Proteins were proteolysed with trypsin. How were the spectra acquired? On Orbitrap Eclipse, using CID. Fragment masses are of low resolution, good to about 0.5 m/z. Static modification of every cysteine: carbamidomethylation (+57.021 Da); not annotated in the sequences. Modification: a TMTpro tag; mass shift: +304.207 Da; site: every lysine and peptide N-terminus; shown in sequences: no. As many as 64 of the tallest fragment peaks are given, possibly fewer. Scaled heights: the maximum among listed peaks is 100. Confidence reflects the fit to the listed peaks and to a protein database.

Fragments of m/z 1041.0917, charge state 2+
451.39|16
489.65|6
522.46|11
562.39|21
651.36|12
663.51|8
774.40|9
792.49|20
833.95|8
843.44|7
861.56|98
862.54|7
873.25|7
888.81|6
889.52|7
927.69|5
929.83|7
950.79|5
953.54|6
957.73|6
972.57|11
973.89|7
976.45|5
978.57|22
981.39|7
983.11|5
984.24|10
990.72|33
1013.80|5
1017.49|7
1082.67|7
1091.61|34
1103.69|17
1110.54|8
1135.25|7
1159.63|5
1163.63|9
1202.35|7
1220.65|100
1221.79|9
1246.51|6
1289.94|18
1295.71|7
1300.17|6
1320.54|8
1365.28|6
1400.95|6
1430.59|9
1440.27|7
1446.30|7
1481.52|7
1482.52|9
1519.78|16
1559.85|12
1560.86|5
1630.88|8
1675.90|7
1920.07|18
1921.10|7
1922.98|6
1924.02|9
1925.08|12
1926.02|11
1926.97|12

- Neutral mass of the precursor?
  (m/z − 1.00728) × 2 = 2080.169 Da.

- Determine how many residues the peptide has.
  Length: 13 residues.

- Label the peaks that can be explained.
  {"y1": 451.39, "y2": 522.46, "b3": 562.39, "y3": 651.36, "b4": 663.51, "b5-H2O": 774.40, "b5": 792.49, "y5": 861.56, "y5 isotope": 862.54, "y6-H2O": 972.57, "b6": 978.57, "y6": 990.72, "b7": 1091.61, "y7": 1103.69, "b8": 1220.65, "b8 isotope": 1221.79, "y8": 1289.94, "y9-H2O": 1400.95, "y10": 1519.78, "b11": 1559.85, "b11 isotope": 1560.86, "b12": 1630.88, "y12": 1675.90}

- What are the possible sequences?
    TGVTEWLEPLEAK (99%)